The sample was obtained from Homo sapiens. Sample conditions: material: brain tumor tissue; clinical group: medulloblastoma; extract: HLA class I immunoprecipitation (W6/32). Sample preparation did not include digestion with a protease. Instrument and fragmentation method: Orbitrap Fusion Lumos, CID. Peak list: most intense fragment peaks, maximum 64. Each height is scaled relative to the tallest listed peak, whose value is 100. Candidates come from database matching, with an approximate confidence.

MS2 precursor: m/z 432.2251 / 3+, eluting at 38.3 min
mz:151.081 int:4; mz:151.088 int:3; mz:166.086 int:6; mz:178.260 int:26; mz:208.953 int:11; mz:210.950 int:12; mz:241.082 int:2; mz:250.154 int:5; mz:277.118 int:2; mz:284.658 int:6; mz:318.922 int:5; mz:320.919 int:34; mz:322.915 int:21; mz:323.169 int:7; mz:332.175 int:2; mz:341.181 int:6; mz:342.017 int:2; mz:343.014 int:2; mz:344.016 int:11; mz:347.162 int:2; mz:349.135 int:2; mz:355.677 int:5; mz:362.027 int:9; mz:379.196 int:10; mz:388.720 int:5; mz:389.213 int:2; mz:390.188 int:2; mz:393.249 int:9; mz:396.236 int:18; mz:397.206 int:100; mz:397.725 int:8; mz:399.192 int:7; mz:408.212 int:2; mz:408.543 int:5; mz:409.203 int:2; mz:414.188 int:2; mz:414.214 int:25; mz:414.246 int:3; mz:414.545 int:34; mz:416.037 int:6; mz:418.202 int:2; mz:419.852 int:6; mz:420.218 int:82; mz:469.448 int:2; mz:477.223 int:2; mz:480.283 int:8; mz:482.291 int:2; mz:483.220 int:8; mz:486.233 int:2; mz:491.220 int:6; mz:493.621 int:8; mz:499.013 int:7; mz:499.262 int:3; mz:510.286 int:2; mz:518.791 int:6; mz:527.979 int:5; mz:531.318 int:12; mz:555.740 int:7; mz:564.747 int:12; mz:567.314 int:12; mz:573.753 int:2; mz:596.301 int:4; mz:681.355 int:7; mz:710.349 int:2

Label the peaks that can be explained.
166.086 -> y1 +F; 393.249 -> y3 +VK; 480.283 -> y4 +S; 567.314 -> y5 +S; 681.355 -> y6 +N; 341.181 -> y6++; 397.725 -> y7++ +I; 518.791 -> y9++ +NK; 332.175 -> y6-H2O++; 388.720 -> y7-H2O++; 389.213 -> y7-NH3++; 510.286 -> y9-NH3++; 241.082 -> b2-H2O; 483.220 -> b4-H2O; 596.301 -> b5-H2O; 710.349 -> b6-H2O; 355.677 -> b6-H2O++; 399.192 -> b7-H2O++

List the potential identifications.
EENKINSSVKF 99%

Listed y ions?
y1, y3, y4, y5, y6, y7 and y9.

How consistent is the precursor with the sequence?
By calculation the m/z is 432.2261, which means an error of -2.3 ppm.

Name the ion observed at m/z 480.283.
The signal at m/z 480.283 is annotated y4: the last 4 residues (SVKF), charge 1+.

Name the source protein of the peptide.
RalBP1-associated Eps domain-containing protein 1 (REPS1, Q96D71), residues 493 to 503.